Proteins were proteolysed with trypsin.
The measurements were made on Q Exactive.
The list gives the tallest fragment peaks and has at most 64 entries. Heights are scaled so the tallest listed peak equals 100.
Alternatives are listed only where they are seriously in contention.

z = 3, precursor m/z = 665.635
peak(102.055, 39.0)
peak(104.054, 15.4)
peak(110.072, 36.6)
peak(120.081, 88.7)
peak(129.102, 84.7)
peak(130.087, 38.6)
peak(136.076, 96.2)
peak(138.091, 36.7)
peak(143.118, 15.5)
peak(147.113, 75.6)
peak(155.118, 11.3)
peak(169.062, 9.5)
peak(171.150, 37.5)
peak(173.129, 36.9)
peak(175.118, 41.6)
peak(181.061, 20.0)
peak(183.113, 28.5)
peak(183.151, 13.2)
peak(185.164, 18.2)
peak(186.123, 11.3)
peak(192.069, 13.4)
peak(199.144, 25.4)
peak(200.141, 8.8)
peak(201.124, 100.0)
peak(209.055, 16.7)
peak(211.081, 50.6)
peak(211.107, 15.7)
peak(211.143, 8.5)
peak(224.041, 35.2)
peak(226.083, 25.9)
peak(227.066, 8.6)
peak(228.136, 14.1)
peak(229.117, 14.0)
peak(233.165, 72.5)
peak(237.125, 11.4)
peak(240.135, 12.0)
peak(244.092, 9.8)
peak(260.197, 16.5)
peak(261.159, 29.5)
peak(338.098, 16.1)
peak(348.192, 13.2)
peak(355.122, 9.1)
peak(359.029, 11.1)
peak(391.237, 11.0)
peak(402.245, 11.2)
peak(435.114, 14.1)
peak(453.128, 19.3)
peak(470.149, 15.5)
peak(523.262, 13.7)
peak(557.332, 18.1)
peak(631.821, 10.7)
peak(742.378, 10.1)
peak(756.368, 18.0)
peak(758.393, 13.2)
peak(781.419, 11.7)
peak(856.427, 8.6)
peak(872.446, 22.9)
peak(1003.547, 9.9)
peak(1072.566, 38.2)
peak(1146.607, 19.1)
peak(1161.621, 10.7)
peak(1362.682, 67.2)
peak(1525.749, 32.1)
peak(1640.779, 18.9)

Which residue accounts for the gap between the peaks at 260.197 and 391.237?
Measured gap 131.040 versus residue mass 131.040: a match to methionine (M).

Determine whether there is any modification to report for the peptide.
Yes: cyclisation to pyroglutamate on the N-terminus.

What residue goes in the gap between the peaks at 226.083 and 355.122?
With a residue mass of 129.043, glutamate (E) matches the gap of 129.039.

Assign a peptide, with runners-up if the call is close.
[Gln->pyro-Glu]-QNEDYTDSFHRVEMLK (very strong, 99%)

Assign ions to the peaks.
immonium E: 102.055
immonium M: 104.054
immonium H: 110.072
immonium F: 120.081
y(1)-H2O: 129.102
y(1)-NH3: 130.087
immonium Y: 136.076
y(1): 147.113
b(2)-NH3: 209.055
b(2): 226.083
y(2): 260.197
b(3)-NH3: 338.098
b(3): 355.122
y(3): 391.237
b(4)-NH3: 453.128
b(4): 470.149
y(9): 1146.607
y(11): 1362.682
y(12): 1525.749
y(13): 1640.779

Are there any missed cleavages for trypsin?
Yes; the enzyme missed 1, after R11.

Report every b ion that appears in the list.
b2, b3 and b4.

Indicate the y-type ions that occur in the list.
y1, y2, y3, y9, y11, y12 and y13.